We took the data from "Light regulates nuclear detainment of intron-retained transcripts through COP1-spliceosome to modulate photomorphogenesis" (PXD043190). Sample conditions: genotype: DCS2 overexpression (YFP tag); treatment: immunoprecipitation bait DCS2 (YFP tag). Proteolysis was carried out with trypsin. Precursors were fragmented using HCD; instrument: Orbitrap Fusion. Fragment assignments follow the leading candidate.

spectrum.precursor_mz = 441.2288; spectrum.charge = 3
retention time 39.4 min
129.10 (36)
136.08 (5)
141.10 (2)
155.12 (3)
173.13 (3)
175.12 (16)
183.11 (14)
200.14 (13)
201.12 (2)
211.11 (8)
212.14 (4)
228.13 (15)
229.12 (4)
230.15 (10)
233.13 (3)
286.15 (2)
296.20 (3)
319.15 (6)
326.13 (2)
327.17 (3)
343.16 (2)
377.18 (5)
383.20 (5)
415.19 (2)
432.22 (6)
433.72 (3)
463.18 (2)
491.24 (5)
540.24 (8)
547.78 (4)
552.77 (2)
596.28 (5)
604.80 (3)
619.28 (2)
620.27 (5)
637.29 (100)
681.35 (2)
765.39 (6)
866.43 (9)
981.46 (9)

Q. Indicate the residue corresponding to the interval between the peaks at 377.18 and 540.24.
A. The separation is 163.06, consistent with tyrosine (Y) at residue mass 163.06.

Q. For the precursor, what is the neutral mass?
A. M = (m/z − 1.00728) × 3 = 1320.665 Da.

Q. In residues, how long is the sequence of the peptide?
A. Residues: 11.

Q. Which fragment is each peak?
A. y1+ 175.12, y3+ 377.18, y4+ 540.24, y5+ 637.29, y5++ 319.15, y6+ 765.39, y6++ 383.20, y7+ 866.43, y7++ 433.72, y8+ 981.46, y8++ 491.24, y9++ 547.78, y10++ 604.80, b2+ 228.13, y5-H2O+ 619.28, y5-NH3+ 620.27, y10-NH3++ 596.28, b2-NH3+ 211.11, a2+ 200.14, int LD-CO 201.12, int TK-H2O 212.14, int LD 229.12, int TK 230.15, int NLD 343.16, int PYSD 463.18, imm(Y) 136.08

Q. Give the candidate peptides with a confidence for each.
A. {"LNLDTKPYSDR": "99%"}

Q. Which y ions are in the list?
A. y1, y3, y4, y5, y6, y7, y8, y9 and y10.

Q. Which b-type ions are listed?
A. b2.